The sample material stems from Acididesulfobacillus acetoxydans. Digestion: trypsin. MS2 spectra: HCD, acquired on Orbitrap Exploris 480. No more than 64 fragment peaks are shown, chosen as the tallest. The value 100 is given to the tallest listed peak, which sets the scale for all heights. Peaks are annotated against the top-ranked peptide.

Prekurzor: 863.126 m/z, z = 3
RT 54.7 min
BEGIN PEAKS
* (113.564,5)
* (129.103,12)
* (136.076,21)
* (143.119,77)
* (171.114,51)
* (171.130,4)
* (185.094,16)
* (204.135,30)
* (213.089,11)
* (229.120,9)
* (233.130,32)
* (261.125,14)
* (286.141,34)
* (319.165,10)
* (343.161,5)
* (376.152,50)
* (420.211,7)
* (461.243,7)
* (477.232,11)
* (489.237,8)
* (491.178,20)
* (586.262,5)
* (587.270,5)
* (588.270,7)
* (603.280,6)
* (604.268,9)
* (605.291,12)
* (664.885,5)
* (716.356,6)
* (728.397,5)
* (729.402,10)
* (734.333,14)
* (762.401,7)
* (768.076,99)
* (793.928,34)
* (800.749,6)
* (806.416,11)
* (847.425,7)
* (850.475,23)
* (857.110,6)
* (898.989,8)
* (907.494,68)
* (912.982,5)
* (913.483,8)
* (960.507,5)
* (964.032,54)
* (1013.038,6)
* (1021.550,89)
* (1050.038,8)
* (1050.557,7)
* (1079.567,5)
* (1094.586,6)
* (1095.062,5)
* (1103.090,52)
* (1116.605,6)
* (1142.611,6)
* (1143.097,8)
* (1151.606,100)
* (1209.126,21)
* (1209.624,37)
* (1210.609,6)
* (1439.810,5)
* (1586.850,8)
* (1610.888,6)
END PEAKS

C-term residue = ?
Lysine, K.

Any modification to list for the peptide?
No.

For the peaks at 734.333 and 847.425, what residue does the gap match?
The separation is 113.092, consistent with leucine or isoleucine (L/I) at residue mass 113.084.

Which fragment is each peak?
{"204.135": "y2", "319.165": "y3", "420.211": "y4", "477.232": "y5", "605.291": "y6", "734.333": "y7", "847.425": "y8", "960.507": "y9", "1116.605": "y10", "664.885": "y12^2", "729.402": "y13^2", "1586.850": "y14", "793.928": "y14^2", "850.475": "y15^2", "907.494": "y16^2", "964.032": "y17^2", "1021.550": "y18^2", "1103.090": "y19^2", "1151.606": "y20^2", "768.076": "y20^3", "1209.126": "y21^2", "806.416": "y21^3", "171.114": "b2", "286.141": "b3", "129.103": "y1-H2O", "588.270": "y6-NH3", "1439.810": "y13-H2O", "898.989": "y16-NH3^2", "1013.038": "y18-NH3^2", "1142.611": "y20-H2O^2", "1143.097": "y20-NH3^2", "143.119": "a2", "857.110": "precursor-H2O^3", "185.094": "DP-CO internal", "213.089": "DP internal", "229.120": "LD internal", "233.130": "PY-CO internal", "261.125": "PY internal", "343.161": "DIN internal", "376.152": "DPY internal", "489.237": "LDPY internal", "491.178": "DPYD internal", "603.280": "PYDIN internal", "136.076": "Y immonium", "1209.624": "y21^2 13C"}

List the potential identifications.
1. GLDPYDINIEELVRLLEQGTDGK (probable, 90%)